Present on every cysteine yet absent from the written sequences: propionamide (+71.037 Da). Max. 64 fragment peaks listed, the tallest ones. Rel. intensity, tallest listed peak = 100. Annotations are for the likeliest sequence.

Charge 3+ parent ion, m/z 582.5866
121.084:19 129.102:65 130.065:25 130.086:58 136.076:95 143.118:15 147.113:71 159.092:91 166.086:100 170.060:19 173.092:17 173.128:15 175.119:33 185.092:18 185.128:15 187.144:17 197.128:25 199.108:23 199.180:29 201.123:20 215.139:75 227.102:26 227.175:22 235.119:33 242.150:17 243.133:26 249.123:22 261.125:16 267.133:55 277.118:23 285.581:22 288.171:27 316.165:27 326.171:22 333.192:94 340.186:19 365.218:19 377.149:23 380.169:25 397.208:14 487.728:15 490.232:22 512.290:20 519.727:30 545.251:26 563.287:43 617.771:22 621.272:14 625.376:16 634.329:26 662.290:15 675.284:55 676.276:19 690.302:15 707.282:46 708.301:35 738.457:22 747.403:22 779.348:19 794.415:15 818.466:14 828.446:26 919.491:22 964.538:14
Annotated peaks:
- 147.113: y1 +K
- 333.192: y2 +W
- 708.301: y5 +MED
- 129.102: y1-H2O
- 130.086: y1-NH3
- 316.165: y2-NH3
- 690.302: y5-H2O
- 159.092: Imm-W
Sequences that fit: {"M(ox)GPTELLIEMEDWK and a calcium ion in place of two protons (+37.947 Da), position not fixed by the fragments": "35%"}
Measured neutral mass: 1744.738 Da

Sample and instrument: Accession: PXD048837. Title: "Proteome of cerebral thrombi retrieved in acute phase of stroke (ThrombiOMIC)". The sample was taken from Homo sapiens. The sample: material: cerebral thrombus; clinical group: acute ischemic stroke with large vessel occlusion; treatment: mechanical thrombectomy; extract: gel portion 130-40 kDa, in-gel tryptic digest. Proteins were subjected to digestion with trypsin. These are HCD spectra acquired on Q Exactive.